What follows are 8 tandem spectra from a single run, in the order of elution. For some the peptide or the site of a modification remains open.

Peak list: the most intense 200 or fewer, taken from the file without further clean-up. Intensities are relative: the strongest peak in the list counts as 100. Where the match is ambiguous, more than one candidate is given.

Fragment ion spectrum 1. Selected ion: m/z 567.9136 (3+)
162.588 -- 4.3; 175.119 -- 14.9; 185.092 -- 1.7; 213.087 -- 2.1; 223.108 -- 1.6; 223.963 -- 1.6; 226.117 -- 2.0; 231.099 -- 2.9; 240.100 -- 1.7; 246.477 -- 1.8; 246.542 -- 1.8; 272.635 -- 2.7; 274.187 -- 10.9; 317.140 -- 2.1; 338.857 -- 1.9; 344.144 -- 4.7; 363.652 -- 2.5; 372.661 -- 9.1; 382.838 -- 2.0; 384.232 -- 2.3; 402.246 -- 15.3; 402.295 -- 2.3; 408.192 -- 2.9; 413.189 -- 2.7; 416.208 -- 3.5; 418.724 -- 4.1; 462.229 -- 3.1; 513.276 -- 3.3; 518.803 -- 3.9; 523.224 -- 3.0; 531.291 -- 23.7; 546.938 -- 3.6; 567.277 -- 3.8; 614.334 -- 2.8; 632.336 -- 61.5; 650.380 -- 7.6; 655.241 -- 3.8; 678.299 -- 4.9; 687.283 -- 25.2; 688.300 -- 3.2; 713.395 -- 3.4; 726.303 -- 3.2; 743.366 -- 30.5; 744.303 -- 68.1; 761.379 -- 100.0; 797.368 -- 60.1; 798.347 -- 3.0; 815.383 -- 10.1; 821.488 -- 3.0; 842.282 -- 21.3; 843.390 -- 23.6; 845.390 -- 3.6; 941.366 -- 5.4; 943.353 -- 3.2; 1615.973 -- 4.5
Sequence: RC(+57.02)VS(+79.97)SDGVETEQVR
Probability: 0.55
Alternative assignments: RC(+57.02)VSS(+79.97)DGVETEQVR, 0.40
The site of the modification is ambiguous.
Peaks accounted for (best match):
* 175.12 = y1
* 274.19 = y2
* 402.25 = y3
* 531.29 = y4
* 632.34 = y5
* 761.38 = y6
* 317.14 = b2
* 416.21 = b3
* 842.28 = b7
* 513.28 = y4-H2O
* 743.37 = y6-H2O
* 687.28 = b6-H3PO4
* 344.14 = b6-H3PO4²⁺
* 744.30 = b7-H3PO4
* 372.66 = b7-H3PO4²⁺
* 213.09 = internal ET-H2O
* 231.10 = internal ET

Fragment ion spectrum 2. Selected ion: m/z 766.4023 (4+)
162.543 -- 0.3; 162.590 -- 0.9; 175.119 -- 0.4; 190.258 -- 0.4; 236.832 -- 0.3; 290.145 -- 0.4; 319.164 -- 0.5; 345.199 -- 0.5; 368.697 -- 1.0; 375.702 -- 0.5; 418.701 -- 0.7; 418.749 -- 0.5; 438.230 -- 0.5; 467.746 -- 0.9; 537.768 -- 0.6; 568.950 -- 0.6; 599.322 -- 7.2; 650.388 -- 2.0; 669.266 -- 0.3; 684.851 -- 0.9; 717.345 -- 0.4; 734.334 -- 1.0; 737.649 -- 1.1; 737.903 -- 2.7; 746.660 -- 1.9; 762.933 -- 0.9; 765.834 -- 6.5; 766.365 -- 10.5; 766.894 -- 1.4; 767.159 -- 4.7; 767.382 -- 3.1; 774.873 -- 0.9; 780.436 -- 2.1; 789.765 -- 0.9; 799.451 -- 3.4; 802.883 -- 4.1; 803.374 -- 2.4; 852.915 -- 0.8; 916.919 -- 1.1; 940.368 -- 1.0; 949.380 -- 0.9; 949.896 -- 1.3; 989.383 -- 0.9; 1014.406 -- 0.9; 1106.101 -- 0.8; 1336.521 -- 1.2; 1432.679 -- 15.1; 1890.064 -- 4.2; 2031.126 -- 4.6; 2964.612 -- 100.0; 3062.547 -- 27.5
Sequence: RGHSAQIAKPIRPGQPPVAS(+79.97)PTHPNVNR
Probability: 0.50
Alternative assignments: RGHSAQIAKPIRPGQPPVASPT(+79.97)HPNVNR, 0.05
The site of the modification is ambiguous.
Peaks accounted for (best match):
* 175.12 = y1
* 599.32 = y5
* 368.70 = y6²⁺
* 467.75 = y8²⁺
* 319.16 = b6²⁺
* 375.70 = b7²⁺
* 799.45 = b15²⁺
* 537.77 = y10-H3PO4²⁺
* 2031.13 = b20-H3PO4

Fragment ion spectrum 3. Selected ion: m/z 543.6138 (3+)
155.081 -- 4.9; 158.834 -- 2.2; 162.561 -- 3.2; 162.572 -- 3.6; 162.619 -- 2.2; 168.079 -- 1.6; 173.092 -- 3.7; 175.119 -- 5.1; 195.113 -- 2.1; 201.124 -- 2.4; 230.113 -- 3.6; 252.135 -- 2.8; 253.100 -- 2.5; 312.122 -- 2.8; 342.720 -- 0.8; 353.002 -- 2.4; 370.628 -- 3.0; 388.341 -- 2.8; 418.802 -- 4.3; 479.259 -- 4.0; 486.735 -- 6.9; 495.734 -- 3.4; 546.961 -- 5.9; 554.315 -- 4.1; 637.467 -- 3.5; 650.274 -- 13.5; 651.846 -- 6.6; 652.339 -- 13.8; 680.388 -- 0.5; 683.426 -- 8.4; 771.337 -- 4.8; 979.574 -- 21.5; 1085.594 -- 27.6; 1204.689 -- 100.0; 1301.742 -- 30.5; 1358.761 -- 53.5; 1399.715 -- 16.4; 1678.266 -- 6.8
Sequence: TAGPPQGGLS(+79.97)PAAIRR
Probability: 0.90
Molecular formula: C66H114N23O23P | Matched intensity: 66%
Peaks accounted for:
* 175.12 = y1
* 683.43 = y6
* 1399.72 = y13
* 173.09 = b2
* 230.11 = b3
* 979.57 = y10-H3PO4
* 554.32 = y11-H3PO4²⁺
* 1204.69 = y12-H3PO4
* 1301.74 = y13-H3PO4
* 1358.76 = y14-H3PO4
* 155.08 = b2-H2O
* 195.11 = internal PP
* 252.14 = internal GPP

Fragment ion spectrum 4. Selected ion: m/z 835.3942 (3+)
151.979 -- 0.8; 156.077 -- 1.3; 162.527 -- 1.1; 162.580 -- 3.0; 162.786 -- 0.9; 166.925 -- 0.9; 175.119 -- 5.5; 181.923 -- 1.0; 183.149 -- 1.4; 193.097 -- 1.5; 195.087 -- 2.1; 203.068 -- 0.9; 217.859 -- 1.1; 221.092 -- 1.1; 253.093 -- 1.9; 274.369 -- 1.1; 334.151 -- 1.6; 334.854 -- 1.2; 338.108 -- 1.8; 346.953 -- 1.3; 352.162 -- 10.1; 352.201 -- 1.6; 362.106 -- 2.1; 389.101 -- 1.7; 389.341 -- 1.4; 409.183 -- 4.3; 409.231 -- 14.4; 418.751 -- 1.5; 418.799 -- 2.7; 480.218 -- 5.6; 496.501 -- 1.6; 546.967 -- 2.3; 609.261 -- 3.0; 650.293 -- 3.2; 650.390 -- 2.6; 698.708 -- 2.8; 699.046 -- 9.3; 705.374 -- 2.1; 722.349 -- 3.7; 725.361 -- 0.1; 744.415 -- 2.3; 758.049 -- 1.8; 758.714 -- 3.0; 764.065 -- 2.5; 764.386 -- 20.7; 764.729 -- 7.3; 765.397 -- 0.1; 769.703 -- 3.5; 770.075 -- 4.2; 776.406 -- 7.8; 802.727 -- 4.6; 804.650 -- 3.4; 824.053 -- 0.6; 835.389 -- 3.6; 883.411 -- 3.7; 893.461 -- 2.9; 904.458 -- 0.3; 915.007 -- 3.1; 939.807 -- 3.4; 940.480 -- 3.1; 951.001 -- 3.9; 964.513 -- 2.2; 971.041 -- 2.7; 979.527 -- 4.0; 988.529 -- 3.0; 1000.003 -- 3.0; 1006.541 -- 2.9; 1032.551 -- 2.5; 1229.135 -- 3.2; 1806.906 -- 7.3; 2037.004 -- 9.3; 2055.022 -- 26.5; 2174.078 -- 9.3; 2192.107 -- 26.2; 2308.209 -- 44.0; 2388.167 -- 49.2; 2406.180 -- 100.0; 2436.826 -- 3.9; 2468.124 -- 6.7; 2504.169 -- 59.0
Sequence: VDHGAEIVIET(+79.97)LRLSGGTS(+79.97)PHR
Probability: 0.60
Alternative assignments: VDHGAEIVIETLRLS(+79.97)GGTS(+79.97)PHR, 0.15; VDHGAEIVIET(+79.97)LRLS(+79.97)GGTSPHR, 0.05; VDHGAEIVIETLRLSGGT(+79.97)S(+79.97)PHR, 0.05
The site of the modification is ambiguous.
Peaks accounted for (best match):
* 175.12 = y1
* 409.23 = y3
* 352.16 = b3
* 409.18 = b4
* 480.22 = b5
* 609.26 = b6
* 722.35 = b7
* 893.46 = y9-H3PO4
* 883.41 = y15-NH3²⁺
* 2055.02 = y19-H3PO4
* 2192.11 = y20-H3PO4
* 334.15 = b3-H2O
* 802.73 = parent-H3PO4³⁺
* 835.39 = parent³⁺
* 2504.17 = parent

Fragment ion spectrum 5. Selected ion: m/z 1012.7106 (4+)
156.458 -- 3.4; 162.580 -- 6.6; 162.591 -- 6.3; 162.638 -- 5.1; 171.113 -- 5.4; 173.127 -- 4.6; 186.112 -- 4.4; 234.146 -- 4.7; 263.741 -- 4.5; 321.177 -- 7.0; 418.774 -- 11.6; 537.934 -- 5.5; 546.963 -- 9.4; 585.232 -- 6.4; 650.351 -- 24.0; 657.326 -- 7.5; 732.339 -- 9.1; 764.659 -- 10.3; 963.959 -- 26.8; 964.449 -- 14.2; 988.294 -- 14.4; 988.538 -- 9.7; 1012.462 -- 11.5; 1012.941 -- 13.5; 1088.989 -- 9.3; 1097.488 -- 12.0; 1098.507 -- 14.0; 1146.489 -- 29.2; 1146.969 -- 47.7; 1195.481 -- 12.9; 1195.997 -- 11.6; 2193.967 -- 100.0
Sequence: AVSETLTESKPTSITLPSS(+79.97)DSQASVEDDQHEALLS(+79.97)SK
Probability: 0.10
Alternative assignments: AVSETLTESKPTSITLPSSDS(+79.97)QASVEDDQHEALLS(+79.97)SK, 0.10; AVSETLTESKPTSITLPSSDSQAS(+79.97)VEDDQHEALLS(+79.97)SK, 0.10; AVSETLTESKPTSITLPSS(+79.97)DSQAS(+79.97)VEDDQHEALLSSK, 0.05
The site of the modification is ambiguous.
Peaks accounted for (best match):
* 234.15 = y2
* 964.45 = y8
* 1146.97 = y20²⁺
* 1195.48 = y21²⁺
* 171.11 = b2
* 1146.49 = y21-H3PO4²⁺
* 657.33 = b13-H2O²⁺

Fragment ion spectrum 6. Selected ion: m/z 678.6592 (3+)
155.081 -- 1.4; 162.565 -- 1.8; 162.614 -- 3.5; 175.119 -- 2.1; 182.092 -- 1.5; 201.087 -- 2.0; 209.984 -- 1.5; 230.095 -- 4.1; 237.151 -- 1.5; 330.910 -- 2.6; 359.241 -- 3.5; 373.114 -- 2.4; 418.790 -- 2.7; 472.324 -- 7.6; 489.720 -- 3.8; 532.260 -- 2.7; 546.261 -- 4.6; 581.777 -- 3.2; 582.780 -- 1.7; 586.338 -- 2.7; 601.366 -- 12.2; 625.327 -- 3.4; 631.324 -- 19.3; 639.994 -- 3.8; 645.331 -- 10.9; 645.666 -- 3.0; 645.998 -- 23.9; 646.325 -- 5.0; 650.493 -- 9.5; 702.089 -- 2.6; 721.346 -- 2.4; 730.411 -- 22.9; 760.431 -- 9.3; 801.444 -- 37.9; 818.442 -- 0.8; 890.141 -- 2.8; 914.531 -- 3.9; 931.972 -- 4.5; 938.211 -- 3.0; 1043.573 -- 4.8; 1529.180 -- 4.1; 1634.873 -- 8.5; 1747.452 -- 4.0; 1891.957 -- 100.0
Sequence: T(+79.97)SMDGKYKEIAEELLAR
Probability: 0.55
Alternative assignments: TS(+79.97)MDGKYKEIAEELLAR, 0.40
The site of the modification is ambiguous.
Peaks accounted for (best match):
* 175.12 = y1
* 359.24 = y3
* 472.32 = y4
* 601.37 = y5
* 730.41 = y6
* 801.44 = y7
* 914.53 = y8
* 1043.57 = y9
* 586.34 = y10²⁺
* 760.43 = y13²⁺
* 1634.87 = y14
* 646.00 = parent-H3PO4³⁺

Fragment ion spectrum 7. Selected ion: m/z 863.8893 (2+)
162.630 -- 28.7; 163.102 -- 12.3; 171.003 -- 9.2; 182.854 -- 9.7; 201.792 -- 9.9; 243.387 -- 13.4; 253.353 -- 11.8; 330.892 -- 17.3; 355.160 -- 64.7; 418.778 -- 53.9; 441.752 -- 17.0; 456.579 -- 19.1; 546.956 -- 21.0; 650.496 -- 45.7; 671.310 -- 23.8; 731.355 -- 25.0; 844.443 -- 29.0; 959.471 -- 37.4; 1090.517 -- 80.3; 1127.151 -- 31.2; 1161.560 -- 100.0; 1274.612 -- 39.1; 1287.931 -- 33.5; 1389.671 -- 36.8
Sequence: S(+79.97)LGDIAMDLTETGAPR
Probability: 0.90
Molecular formula: C68H116N19O29PS | Matched intensity: 54%
Peaks accounted for:
* 731.36 = y7
* 844.44 = y8
* 959.47 = y9
* 1090.52 = y10
* 1161.56 = y11
* 1274.61 = y12
* 1389.67 = y13
* 355.16 = b4-H3PO4

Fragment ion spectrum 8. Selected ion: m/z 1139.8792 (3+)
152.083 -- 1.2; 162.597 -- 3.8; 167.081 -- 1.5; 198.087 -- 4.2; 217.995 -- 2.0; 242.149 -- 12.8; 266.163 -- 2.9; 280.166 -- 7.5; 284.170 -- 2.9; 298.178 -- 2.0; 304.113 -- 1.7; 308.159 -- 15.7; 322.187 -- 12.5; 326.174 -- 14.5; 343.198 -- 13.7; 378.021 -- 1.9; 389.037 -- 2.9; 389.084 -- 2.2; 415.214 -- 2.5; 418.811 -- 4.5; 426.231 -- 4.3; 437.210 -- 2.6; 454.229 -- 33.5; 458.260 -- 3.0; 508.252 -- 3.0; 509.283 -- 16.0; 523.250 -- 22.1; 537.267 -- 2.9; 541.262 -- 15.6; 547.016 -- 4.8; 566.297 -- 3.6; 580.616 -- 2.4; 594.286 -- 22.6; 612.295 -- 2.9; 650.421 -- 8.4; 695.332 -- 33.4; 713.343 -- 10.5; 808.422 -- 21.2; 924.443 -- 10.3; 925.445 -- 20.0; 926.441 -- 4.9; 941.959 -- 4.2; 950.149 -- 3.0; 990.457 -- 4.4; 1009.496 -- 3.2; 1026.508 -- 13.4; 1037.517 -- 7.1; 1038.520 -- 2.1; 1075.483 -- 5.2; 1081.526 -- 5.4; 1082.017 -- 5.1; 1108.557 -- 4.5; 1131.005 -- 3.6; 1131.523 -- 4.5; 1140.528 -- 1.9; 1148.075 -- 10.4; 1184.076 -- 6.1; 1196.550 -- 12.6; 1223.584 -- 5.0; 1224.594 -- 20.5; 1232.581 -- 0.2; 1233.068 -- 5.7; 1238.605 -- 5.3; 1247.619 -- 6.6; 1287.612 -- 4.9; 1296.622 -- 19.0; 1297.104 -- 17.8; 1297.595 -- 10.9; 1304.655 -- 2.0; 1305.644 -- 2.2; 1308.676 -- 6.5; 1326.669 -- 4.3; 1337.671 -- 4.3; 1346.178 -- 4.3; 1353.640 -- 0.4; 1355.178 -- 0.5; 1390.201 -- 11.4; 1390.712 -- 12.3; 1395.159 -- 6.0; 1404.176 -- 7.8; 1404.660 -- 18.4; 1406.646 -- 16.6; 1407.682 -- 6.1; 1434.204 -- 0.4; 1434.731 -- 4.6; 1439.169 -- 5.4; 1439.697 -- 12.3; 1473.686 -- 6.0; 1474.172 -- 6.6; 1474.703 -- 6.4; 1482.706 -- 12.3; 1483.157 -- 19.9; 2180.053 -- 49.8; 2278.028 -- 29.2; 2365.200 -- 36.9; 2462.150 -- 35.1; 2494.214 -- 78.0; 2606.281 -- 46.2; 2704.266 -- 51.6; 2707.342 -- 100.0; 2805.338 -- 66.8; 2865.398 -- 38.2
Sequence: (-17.03)-QTLQSATIEAIEAVETVEDGEAIRGFS(+79.97)PQHK
Probability: 0.90
Molecular formula: C144H230N39O55P | Matched intensity: 45%
Peaks accounted for:
* 284.17 = y2
* 509.28 = y4
* 1406.65 = y12
* 990.46 = y17²⁺
* 1075.48 = y19²⁺
* 1196.55 = y21²⁺
* 1296.62 = y23²⁺
* 1439.17 = y26²⁺
* 1482.71 = y27²⁺
* 326.17 = b3
* 454.23 = b4
* 541.26 = b5
* 612.30 = b6
* 713.34 = b7
* 1026.51 = b10
* 266.16 = y2-H2O
* 1308.68 = y12-H3PO4
* 1131.01 = y20-H2O²⁺
* 1131.52 = y20-NH3²⁺
* 2365.20 = y22-H3PO4
* 1223.58 = y22-NH3²⁺
* 2494.21 = y23-H3PO4
* 1247.62 = y23-H3PO4²⁺
* 1287.61 = y23-H2O²⁺
* 1395.16 = y25-NH3²⁺
* 1390.20 = y26-H3PO4²⁺
* 1473.69 = y27-H2O²⁺
* 308.16 = b3-H2O
* 437.21 = b4-NH3
* 523.25 = b5-H2O
* 594.29 = b6-H2O
* 695.33 = b7-H2O
* 808.42 = b8-H2O
* 1009.50 = b10-NH3
* 2180.05 = b21-H2O
* 298.18 = a3
* 426.23 = a4
* 242.15 = internal LQ
* 343.20 = internal TLQ
* 1390.71 = y26-H3PO4²⁺ M+1

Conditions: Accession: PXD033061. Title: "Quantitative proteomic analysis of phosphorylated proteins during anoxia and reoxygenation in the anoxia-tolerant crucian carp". Sample species: Carassius carassius. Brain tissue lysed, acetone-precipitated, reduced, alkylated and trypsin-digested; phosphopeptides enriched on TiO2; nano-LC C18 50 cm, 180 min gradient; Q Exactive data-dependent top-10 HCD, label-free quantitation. Proteolysis was carried out with trypsin. Instrument for these spectra: Q Exactive.